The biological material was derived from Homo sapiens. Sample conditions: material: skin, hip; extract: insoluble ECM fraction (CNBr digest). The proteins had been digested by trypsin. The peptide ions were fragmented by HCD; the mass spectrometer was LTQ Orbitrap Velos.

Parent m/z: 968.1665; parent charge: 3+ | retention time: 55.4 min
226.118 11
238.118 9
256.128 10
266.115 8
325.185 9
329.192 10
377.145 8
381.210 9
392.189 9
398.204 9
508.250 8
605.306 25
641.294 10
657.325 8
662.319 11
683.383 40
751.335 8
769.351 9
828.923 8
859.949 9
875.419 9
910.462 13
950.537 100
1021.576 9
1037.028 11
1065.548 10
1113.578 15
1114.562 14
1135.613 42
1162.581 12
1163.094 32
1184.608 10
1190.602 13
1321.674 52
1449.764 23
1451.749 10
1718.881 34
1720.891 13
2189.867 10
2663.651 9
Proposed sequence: GPTGPIGPPGPAGQPGDKGEGGAPGLP[Oxidation]GIAGPR
Match probability: 0.35
Could also be: none of these, 0.65
Matched peaks:
m/z 226.12: internal QP
m/z 238.12: b3-H2O
m/z 256.13: b3
m/z 325.19: internal GPIG
m/z 329.19: y3
m/z 381.21: internal PGLP[Oxidation]
m/z 392.19: b5-H2O
m/z 398.20: internal PGDK
m/z 508.25: internal PGPAGQ
m/z 683.38: y7
m/z 859.95: y19^2
m/z 875.42: b20-H2O^2
m/z 910.46: b11-H2O
m/z 950.54: y10
m/z 1021.58: y11
m/z 1113.58: y25^2
m/z 1135.61: y13
m/z 1184.61: b14
m/z 1190.60: y27^2
m/z 1321.67: y15
m/z 1449.76: y16
m/z 1451.75: parent^2
m/z 1718.88: y19